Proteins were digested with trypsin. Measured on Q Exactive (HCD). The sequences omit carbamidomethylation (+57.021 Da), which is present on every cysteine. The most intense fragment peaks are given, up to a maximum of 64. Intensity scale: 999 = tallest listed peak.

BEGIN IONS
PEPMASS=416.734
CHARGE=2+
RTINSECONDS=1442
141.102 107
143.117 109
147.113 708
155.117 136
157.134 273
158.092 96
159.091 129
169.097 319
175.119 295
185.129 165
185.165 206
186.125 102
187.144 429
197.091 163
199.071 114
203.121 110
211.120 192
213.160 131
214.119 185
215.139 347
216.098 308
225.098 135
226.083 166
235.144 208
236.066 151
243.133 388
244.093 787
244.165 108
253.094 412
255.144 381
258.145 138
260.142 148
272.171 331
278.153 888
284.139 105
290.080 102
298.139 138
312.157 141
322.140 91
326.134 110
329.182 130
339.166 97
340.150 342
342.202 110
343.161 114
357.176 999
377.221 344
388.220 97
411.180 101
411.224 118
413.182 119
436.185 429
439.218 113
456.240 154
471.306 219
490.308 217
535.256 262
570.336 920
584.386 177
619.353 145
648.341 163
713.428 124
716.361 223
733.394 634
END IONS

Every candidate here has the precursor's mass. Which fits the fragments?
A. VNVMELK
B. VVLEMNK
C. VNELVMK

Candidate C. b and y ion matches: 4 for A, 2 for B and 9 for C.

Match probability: 99%
Peak identities: y1 147.113 | a2 186.125 | b2-NH3 197.091 | b2 214.119 | y2-H2O 260.142 | y2 278.153 | b3-NH3 326.134 | NEL-H2O internal 339.166 | ELV internal 342.202 | b3 343.161 | NEL internal 357.176 | y3 377.221 | b4-NH3 439.218 | b4 456.240 | y4 490.308 | y5 619.353 | y6-NH3 716.361 | y6 733.394